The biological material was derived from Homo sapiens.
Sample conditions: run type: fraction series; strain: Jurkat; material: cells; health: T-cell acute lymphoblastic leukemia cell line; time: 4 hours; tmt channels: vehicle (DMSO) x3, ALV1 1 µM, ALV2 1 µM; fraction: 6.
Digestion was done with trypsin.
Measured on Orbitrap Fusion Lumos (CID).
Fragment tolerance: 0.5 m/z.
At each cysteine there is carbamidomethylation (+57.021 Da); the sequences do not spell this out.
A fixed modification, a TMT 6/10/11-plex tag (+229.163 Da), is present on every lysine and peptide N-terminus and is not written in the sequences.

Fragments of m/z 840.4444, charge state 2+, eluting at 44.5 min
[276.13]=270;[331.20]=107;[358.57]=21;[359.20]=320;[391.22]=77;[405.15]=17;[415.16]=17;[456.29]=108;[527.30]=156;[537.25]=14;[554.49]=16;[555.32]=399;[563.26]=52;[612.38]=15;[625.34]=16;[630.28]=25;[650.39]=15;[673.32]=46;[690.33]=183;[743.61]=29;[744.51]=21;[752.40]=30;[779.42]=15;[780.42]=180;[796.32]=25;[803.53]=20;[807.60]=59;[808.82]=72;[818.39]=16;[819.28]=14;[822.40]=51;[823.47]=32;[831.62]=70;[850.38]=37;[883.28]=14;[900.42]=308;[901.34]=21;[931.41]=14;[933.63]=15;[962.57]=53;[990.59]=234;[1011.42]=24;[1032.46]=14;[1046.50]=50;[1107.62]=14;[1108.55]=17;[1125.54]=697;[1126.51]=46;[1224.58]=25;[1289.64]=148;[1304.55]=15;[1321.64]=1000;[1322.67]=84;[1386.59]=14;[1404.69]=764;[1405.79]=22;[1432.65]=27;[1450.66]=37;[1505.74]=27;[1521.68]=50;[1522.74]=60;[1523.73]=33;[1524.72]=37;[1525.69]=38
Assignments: 276.13 is y2 +TR, 391.22 is y3 +D, 690.33 is y6 +PSD, 900.42 is y8 +PL, 1125.54 is y10 +PQ, 563.26 is y10++, 1224.58 is y11 +V, 1321.64 is y12 +P, 359.20 is b1 +E, 456.29 is b2 +P, 555.32 is b3 +V, 780.42 is b5 +PQ, 990.59 is b7 +PL, 1289.64 is b10 +PSD, 1404.69 is b11 +D, 1505.74 is b12 +T, 673.32 is y6-NH3, 1011.42 is y9-NH3, 331.20 is a1, 527.30 is a3, 752.40 is a5, 962.57 is a7, 831.62 is precursor-H2O++, 901.34 is y8 iso1, 1126.51 is y10 iso1, 1322.67 is y12 iso1, 1405.79 is b11 iso1
Call: EPVPQPLPSDDTR (firm, 99%)
PTMs: only the fixed ones
Calculated mass: 1678.8729 Da
Error: +0.8 ppm
Intensity explained: 85%
Protein: U4/U6.U5 tri-snRNP-associated protein 1 (SART1, O43290)
Residues: 455-467
Stretches of unproven order: P4-Q5, P6-L7, P8-D10